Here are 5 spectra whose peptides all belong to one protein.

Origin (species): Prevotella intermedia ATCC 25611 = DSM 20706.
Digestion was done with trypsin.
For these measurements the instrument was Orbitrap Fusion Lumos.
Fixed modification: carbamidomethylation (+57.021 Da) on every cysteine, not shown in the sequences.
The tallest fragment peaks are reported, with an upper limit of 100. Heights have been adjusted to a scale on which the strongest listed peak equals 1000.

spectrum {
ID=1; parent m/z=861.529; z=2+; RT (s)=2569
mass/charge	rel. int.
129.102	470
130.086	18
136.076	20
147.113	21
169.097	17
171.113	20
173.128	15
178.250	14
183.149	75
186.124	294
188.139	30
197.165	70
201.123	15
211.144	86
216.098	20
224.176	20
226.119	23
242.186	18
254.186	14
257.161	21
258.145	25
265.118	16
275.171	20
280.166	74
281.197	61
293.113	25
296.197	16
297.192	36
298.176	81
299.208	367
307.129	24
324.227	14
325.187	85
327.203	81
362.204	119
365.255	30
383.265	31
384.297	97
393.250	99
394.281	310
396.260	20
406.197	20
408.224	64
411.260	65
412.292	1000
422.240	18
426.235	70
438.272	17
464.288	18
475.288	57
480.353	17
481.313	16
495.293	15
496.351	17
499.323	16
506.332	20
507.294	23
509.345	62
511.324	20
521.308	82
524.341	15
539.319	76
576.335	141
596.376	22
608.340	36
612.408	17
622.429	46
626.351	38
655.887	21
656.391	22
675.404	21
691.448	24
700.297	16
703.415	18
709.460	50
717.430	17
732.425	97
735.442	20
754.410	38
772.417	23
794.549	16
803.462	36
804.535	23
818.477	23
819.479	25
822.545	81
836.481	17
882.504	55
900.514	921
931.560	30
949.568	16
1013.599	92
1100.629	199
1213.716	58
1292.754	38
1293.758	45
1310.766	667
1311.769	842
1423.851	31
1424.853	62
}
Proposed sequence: IGKLPISIPAGVTISQK - 0.99
Annotated peaks: y1-H2O (129.10) | y1-NH3 (130.09) | y1 (147.11) | int(PA) (169.10) | b2 (171.11) | int(IS-CO) (173.13) | int(LP-CO) (183.15) | int(GK) (186.12) | int(IS) (201.12) | int(LP) (211.14) | int(SQ) (216.10) | int(PAG) (226.12) | int(KL) (242.19) | y2-H2O (257.16) | y2-NH3 (258.15) | y2 (275.17) | int(PIS-H2O) (280.17) | b3-H2O (281.20) | int(PIS) (298.18) | b3 (299.21) | int(LPI) (324.23) | int(PAGV) (325.19) | y3 (362.20) | a4 (384.30) | b4-H2O (394.28) | int(GKLP) (396.26) | int(LPIS) (411.26) | b4 (412.29) | int(PAGVT) (426.24) | y4 (475.29) | b5 (509.35) | int(PAGVTI) (539.32) | y5 (576.34) | b6 (622.43) | y13²⁺ (655.89) | y13²⁺ 13C (656.39) | y6 (675.40) | b7-H2O (691.45) | b7 (709.46) | y7 (732.43) | a8 (794.55) | y8 (803.46) | b8-H2O (804.54) | b8 (822.55) | y9-H2O (882.50) | y9 (900.51) | y10 (1013.60) | y11 (1100.63) | y12 (1213.72) | y13-H2O (1292.75) | y13-H2O 13C (1293.76) | y13 (1310.77) | y13 13C (1311.77) | y14 (1423.85)

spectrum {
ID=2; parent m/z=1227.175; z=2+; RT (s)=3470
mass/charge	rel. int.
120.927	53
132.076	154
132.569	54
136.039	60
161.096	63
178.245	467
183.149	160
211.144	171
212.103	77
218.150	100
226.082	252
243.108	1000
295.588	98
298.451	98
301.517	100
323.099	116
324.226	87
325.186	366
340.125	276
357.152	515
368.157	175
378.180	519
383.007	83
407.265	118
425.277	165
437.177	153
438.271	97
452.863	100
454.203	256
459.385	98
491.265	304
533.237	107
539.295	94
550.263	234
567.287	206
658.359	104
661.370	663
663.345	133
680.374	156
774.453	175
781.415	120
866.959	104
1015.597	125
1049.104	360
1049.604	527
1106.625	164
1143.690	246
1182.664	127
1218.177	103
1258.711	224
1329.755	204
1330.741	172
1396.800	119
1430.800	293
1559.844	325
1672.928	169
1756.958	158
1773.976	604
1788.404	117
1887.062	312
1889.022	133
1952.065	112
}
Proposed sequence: NQNPIITLETADKQLLGLICAK - 0.99
Annotated peaks: int(PI-CO) (183.15) | int(PI) (211.14) | int(NP) (212.10) | y2 (218.15) | b2-NH3 (226.08) | b2 (243.11) | int(PII) (324.23) | int(NPI) (325.19) | b3-NH3 (340.13) | b3 (357.15) | y3 (378.18) | int(PIIT) (425.28) | b4-NH3 (437.18) | int(NPII) (438.27) | b4 (454.20) | y4 (491.27) | a5 (539.30) | b5-NH3 (550.26) | b5 (567.29) | y6 (661.37) | b6-NH3 (663.35) | b6 (680.37) | y7 (774.45) | b7 (781.42) | y9 (1015.60) | y19²⁺ (1049.10) | y19²⁺ 13C (1049.60) | y10 (1143.69) | precursor-H2O²⁺ (1218.18) | y11 (1258.71) | y12 (1329.76) | y13 (1430.80) | y14 (1559.84) | y15 (1672.93) | y16-NH3 (1756.96) | y16 (1773.98) | y17 (1887.06)

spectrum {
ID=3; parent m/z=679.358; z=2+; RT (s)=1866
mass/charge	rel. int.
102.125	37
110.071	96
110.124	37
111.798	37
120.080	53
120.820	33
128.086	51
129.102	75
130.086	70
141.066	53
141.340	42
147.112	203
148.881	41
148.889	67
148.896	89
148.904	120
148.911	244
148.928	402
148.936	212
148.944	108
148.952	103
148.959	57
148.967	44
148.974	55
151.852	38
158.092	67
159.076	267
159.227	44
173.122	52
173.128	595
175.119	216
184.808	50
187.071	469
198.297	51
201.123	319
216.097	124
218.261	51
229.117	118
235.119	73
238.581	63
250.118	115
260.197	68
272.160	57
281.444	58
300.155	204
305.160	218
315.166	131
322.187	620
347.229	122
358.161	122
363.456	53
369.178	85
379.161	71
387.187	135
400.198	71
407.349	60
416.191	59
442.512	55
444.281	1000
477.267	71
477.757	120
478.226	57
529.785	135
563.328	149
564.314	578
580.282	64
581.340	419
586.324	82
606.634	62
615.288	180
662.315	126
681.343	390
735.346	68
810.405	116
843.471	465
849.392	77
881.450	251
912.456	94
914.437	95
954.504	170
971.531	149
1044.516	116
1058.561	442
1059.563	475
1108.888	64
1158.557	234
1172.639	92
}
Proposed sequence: GELSQYVHPSIK - 0.99
Annotated peaks: imm H (110.07) | y1-H2O (129.10) | y1-NH3 (130.09) | y1 (147.11) | a2 (159.08) | int(LS-CO) (173.13) | b2 (187.07) | int(LS) (201.12) | int(SQ) (216.10) | int(HP) (235.12) | y2 (260.20) | a3 (272.16) | b3 (300.16) | y3 (347.23) | b4-H2O (369.18) | int(SQY) (379.16) | b4 (387.19) | int(YVH) (400.20) | y4 (444.28) | y8-H2O²⁺ (477.27) | y8-NH3²⁺ (477.76) | int(SQYV) (478.23) | y9²⁺ (529.79) | y5-H2O (563.33) | y5-NH3 (564.31) | y5 (581.34) | y10²⁺ (586.32) | y7 (843.47) | b8 (914.44) | y8-NH3 (954.50) | y8 (971.53) | y9 (1058.56) | y9 13C (1059.56)

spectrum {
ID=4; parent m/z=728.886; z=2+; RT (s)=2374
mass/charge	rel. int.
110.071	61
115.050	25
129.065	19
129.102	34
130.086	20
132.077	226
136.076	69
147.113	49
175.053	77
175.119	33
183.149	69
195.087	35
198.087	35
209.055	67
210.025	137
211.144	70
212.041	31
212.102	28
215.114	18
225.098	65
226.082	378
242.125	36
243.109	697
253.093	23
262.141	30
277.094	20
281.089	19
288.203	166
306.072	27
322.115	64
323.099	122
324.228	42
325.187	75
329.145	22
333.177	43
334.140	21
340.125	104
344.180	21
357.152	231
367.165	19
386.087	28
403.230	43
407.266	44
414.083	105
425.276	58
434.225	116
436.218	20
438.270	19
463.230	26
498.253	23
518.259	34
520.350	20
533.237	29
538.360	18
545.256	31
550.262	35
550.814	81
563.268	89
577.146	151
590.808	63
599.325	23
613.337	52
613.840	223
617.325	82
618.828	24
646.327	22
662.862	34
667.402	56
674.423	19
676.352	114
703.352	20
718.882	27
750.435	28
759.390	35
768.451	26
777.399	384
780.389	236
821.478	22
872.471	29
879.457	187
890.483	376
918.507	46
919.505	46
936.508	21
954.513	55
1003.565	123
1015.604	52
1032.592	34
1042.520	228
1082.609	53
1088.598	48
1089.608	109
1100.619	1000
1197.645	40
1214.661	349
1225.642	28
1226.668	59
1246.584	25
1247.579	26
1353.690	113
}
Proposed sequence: NQNPIITLETADK - 0.99
Annotated peaks: y1-H2O (129.10) | y1-NH3 (130.09) | y1 (147.11) | int(PI-CO) (183.15) | int(PI) (211.14) | int(NP) (212.10) | a2 (215.11) | b2-H2O (225.10) | b2-NH3 (226.08) | b2 (243.11) | y2 (262.14) | int(PII) (324.23) | int(NPI) (325.19) | y3 (333.18) | b3-NH3 (340.13) | int(TLE) (344.18) | b3 (357.15) | int(PIIT) (425.28) | y4 (434.23) | int(NPII) (438.27) | int(PIITL) (538.36) | y5-H2O (545.26) | b5-NH3 (550.26) | y10²⁺ (550.81) | y5 (563.27) | y11-NH3²⁺ (599.33) | y12-H2O²⁺ (662.86) | int(PIITLE) (667.40) | y6 (676.35) | y7-H2O (759.39) | y7 (777.40) | y8-H2O (872.47) | y8 (890.48) | y9 (1003.57) | y10-H2O (1082.61) | y10 (1100.62) | y11-NH3 (1197.65) | y11 (1214.66)

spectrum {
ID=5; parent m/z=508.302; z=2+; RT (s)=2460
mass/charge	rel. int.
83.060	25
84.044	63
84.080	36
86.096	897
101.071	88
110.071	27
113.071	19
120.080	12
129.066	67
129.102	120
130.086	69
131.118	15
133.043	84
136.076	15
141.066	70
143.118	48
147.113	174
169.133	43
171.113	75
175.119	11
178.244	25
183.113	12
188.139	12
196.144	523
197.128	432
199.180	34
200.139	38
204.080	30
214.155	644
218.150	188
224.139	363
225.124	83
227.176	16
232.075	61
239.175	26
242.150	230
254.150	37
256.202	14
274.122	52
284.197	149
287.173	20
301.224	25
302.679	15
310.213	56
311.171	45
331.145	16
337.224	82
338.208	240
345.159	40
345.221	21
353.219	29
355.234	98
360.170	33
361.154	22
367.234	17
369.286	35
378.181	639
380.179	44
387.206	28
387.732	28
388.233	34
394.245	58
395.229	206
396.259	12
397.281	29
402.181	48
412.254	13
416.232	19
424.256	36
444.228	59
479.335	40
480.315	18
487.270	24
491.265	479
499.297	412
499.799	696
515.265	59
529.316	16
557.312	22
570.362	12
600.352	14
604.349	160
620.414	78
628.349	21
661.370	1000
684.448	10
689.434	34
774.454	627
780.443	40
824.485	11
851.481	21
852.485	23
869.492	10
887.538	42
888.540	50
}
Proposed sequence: QLLGLICAK - 0.99
Annotated peaks: imm Q-NH3 (84.04) | imm K-NH3 (84.08) | imm L/I (86.10) | a1 (101.07) | y1-H2O (129.10) | y1-NH3 (130.09) | imm C(cam) (133.04) | int(LG-CO) (143.12) | y1 (147.11) | int(LG) (171.11) | int(LL-CO) (199.18) | y2-H2O (200.14) | int(CA-CO) (204.08) | a2 (214.16) | y2 (218.15) | b2-H2O (224.14) | b2-NH3 (225.12) | int(LL) (227.18) | int(CA) (232.08) | b2 (242.15) | int(IC) (274.12) | int(LLG) (284.20) | y5²⁺ (302.68) | b3-H2O (337.22) | b3-NH3 (338.21) | int(ICA) (345.16) | b3 (355.23) | y3-H2O (360.17) | y3-NH3 (361.15) | y3 (378.18) | int(LIC) (387.21) | y7²⁺ (387.73) | b4-H2O (394.25) | b4-NH3 (395.23) | int(LLGL) (397.28) | b4 (412.25) | int(GLIC) (444.23) | y4 (491.27) | precursor-H2O²⁺ (499.30) | y5 (604.35) | b6-H2O (620.41) | y6 (661.37) | y7 (774.45) | b7-H2O (780.44) | b8-H2O (851.48) | b8 (869.49) | y8 (887.54)

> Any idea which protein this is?
Large ribosomal subunit protein uL6 (rplF, A0A2A6EDS4).

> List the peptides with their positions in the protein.
IGKLPISIPAGVTISQK (4-20), GELSQYVHPSIK (31-42), NQNPIITLETADK (134-146), NQNPIITLETADKQLLGLICAK (134-155), QLLGLICAK (147-155).

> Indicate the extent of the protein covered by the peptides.
51/188 residues (27%).